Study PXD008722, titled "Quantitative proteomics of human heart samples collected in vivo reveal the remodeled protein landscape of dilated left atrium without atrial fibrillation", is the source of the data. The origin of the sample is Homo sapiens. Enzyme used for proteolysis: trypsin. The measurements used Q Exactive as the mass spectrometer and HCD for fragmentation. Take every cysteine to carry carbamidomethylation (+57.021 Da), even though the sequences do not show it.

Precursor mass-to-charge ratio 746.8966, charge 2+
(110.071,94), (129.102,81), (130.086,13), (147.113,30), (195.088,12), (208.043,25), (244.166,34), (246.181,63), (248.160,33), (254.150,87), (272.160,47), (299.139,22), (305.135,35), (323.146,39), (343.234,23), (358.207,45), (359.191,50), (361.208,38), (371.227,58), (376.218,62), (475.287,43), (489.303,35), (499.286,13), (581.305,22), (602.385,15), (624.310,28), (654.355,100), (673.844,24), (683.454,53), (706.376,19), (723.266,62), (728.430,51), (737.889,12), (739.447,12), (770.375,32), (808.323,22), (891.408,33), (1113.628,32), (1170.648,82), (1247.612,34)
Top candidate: GQHGSSSLHIKDVK
Conf.: 0.99
PTMs: none
Formula: C63H105N21O21
Mass error: -0.5 ppm
Explained intensity: 50%
Bonds covered: 9 of 13
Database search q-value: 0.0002
Protein: Neural cell adhesion molecule 2 (NCAM2, O15394)
Organism: Homo sapiens
Neutral mass: 1491.779 Da
Order taken from the database: G1-Q2, S5-L8
Annotated peaks: immonium H 110.071, y1-H2O 129.102, y1-NH3 130.086, y1 147.113, int HG 195.088, y2 246.181, b3-H2O 305.135, b3 323.146, y3 361.208, y4 489.303, y5 602.385, b12²⁺ 624.310, y12²⁺ 654.355, b13²⁺ 673.844, parent-H2O²⁺ 737.889, y6 739.447, b9 891.408, y10 1113.628, y11 1170.648, b12 1247.612